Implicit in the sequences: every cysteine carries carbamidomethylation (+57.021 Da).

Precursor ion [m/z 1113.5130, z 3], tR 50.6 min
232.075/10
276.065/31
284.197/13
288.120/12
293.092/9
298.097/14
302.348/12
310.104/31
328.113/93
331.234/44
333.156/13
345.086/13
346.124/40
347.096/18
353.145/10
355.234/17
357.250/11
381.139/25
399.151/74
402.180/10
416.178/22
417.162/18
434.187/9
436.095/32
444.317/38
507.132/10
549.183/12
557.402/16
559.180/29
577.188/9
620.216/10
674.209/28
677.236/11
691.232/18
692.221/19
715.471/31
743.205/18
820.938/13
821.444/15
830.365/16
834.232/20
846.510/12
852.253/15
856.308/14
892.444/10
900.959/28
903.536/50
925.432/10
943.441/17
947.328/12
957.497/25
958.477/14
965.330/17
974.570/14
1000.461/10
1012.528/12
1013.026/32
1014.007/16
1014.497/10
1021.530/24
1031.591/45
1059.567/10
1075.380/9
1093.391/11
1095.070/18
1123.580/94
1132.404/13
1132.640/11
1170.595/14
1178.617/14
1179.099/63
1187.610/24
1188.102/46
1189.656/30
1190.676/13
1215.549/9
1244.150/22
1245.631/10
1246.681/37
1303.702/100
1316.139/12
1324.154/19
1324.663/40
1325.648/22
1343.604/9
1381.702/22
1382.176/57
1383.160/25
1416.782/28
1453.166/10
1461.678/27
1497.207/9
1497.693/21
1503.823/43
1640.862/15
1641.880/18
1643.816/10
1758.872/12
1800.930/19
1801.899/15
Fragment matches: internal AC at 232.075, internal CD at 276.065, internal SEA at 288.120, internal CH at 298.097, b3-H2O at 328.113, y3 at 331.234, internal QGF at 333.156, b3 at 346.124, b4-H2O at 399.151, internal CLQ at 402.180, b4 at 417.162, internal CDC at 436.095, y4 at 444.317, internal ACDC at 507.132, internal CDCL at 549.183, y5 at 557.402, b5-H2O at 559.180, b5 at 577.188, b6-H2O at 674.209, b6 at 692.221, y7 at 715.471, y18^2 at 820.938, y18^2+i at 821.444, b7-H2O at 834.232, y8 at 846.510, b7 at 852.253, y19-NH3^2 at 892.444, y19^2 at 900.959, y9 at 903.536, b8-H2O at 947.328, y20^2 at 957.497, b8 at 965.330, y10 at 974.570, y21-H2O^2 at 1012.528, y21-NH3^2 at 1013.026, y21^2 at 1021.530, y11 at 1031.591, b9-H2O at 1075.380, b9 at 1093.391, y22^2 at 1095.070, y23^2 at 1123.580, b10-H2O at 1132.404, y12 at 1132.640, y24-H2O^2 at 1178.617, y24-NH3^2 at 1179.099, y24^2 at 1187.610, y24^2+i at 1188.102, y13 at 1189.656, y25^2 at 1244.150, y14 at 1246.681, y15 at 1303.702, y26^2 at 1324.154, y26^2+i at 1324.663, y16 at 1416.782, y28-NH3^2 at 1453.166, y28^2 at 1461.678, y29^2 at 1497.207, y17 at 1503.823, y18 at 1640.862, y19 at 1800.930
Candidate: ESEACDCLQGFQICHSLGGGTGAGMGTLLIAK - high
Modified residues: only the fixed ones
Calculated mass: 3337.5200 Da
Error: -0.8 ppm
Explained intensity: 72%
Backbone bonds with an ion: 26 of 31
Protein match: Tubulin beta chain (QR46_4886, A0A132NM57)
Protein positions: 123-154
Protein's organism: Giardia duodenalis
Order taken from the database: E1-E3, G26-T27, I30-K32

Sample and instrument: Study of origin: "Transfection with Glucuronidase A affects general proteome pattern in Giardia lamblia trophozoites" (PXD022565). This sample is of Giardia duodenalis assemblage B origin. Experimental condition: strain: WBC6; material: trophozoites; genotype: wild type (untransfected); medium: modified TYI-S-33. The proteins underwent trypsin digestion. Data were collected with HCD fragmentation on Q Exactive HF.